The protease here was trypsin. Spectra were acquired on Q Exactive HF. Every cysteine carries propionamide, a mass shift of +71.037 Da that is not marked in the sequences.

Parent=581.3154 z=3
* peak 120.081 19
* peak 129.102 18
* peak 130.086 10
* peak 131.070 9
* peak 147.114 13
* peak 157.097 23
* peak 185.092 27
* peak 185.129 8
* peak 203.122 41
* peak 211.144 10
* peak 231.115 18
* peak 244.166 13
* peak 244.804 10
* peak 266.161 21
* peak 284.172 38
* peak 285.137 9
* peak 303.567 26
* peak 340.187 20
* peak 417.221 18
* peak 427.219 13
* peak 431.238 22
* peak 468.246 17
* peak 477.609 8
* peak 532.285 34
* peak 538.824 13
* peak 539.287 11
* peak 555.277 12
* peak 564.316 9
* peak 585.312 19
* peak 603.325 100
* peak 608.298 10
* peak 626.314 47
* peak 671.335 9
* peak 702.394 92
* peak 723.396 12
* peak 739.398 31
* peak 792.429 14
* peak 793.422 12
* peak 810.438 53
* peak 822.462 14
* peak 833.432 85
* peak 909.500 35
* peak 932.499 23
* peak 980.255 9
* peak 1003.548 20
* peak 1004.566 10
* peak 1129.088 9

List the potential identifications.
SPLEQALAVMVATFHK (prob. 0.95)

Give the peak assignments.
120.08 [immonium F], 129.10 [y1-H2O], 130.09 [y1-NH3], 147.11 [y1], 157.10 [a2], 185.09 [b2], 185.13 [int AL], 203.12 [int VM-CO], 211.14 [int PL], 231.12 [int VM], 266.16 [y2-H2O], 284.17 [y2], 285.14 [int FH], 340.19 [int PLE], 417.22 [y7^2+], 427.22 [b4], 431.24 [y3], 468.25 [int PLEQ], 532.29 [y4], 539.29 [int PLEQA], 555.28 [b5], 585.31 [y5-H2O], 603.33 [y5], 608.30 [b6-H2O], 626.31 [b6], 702.39 [y6], 739.40 [b7], 792.43 [b8-H2O], 810.44 [b8], 833.43 [y7], 909.50 [b9], 932.50 [y8], 1003.55 [y9]